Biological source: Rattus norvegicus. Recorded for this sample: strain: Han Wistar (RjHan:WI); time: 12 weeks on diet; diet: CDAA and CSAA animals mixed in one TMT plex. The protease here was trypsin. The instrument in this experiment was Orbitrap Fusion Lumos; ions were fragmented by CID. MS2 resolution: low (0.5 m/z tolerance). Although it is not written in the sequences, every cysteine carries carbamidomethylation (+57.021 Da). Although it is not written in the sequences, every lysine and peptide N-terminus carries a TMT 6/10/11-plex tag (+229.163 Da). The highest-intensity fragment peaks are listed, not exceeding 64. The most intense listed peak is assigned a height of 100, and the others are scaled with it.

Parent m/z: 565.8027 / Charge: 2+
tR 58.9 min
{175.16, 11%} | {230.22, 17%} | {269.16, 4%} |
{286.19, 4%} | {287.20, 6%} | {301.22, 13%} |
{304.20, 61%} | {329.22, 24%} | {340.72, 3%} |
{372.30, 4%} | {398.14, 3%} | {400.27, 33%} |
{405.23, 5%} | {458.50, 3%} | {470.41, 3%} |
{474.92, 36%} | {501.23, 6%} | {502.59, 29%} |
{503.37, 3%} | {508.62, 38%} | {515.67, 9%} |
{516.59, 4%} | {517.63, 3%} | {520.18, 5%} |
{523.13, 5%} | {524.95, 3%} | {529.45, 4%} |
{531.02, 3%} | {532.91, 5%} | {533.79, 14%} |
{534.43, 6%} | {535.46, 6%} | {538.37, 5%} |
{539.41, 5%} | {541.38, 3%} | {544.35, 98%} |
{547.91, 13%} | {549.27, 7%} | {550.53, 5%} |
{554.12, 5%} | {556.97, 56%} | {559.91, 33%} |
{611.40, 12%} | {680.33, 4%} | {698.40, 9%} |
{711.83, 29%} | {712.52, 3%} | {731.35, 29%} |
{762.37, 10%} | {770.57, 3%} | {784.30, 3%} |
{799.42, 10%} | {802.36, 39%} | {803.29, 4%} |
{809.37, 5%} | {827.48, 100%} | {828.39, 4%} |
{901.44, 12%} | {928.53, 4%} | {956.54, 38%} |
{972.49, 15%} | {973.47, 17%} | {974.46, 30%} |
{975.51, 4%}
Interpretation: VAPNSEER (99%)
Modified residues: only the fixed ones; Monoisotopic mass: 1129.5930 Da; Precursor error: -1.9 ppm; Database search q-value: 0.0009; Taxon: Rattus norvegicus; Neutral mass: 1129.591 Da; Residues the ladder does not order: P3-N4
Fragment assignments: 827.48 -> b6; 304.20 -> y2; 556.97 -> precursor-18(2+); 802.36 -> y7; 956.54 -> b7; 400.27 -> b2; 731.35 -> y6; 329.22 -> b1; 301.22 -> a1; 611.40 -> b4; 175.16 -> y1; 698.40 -> b5; 287.20 -> y2-17; 809.37 -> b6-18; 520.18 -> y4; 372.30 -> a2; 286.19 -> y2-18; 680.33 -> b5-18; 828.39 -> b6 M+1; 928.53 -> a7; 803.29 -> y7 M+1; 784.30 -> y7-18